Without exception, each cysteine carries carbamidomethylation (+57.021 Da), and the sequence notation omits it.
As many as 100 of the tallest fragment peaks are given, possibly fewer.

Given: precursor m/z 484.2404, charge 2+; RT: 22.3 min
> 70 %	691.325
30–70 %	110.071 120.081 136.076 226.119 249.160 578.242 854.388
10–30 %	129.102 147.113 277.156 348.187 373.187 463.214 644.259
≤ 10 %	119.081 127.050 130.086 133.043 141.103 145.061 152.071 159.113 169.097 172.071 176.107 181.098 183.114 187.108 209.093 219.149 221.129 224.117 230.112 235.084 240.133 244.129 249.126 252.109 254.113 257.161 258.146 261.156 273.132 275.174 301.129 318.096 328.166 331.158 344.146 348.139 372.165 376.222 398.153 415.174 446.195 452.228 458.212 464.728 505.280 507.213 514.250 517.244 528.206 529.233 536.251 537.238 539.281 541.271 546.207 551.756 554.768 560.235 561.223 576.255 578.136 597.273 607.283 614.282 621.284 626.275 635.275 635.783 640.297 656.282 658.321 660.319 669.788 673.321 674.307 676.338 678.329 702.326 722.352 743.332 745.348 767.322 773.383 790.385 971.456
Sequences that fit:
  IYIDDSNK [99%]
Calculated monoisotopic mass: 966.4658 Da
Precursor mass error: +0.4 ppm
Matched intensity: 51%
Bond coverage: 7 of 7
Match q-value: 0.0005
Neutral mass: 966.466 Da
Fragment annotation:
  147.113 y1
  261.156 y2
  348.187 y3
  463.214 y4
  578.242 y5
  691.325 y6
  854.388 y7
  277.156 b2
  129.102 y1-H2O
  130.086 y1-NH3
  244.129 y2-NH3
  331.158 y3-NH3
  560.235 y5-H2O
  673.321 y6-H2O
  249.160 a2
  318.096 int. DDS
  344.146 int. IDD
  136.076 imm(Y)

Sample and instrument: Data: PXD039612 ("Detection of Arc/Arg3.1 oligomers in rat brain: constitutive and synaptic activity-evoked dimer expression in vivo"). Sample source (organism): Rattus norvegicus. Enzymatic digestion was performed using trypsin. Run on Orbitrap Exploris 480, fragmented with HCD.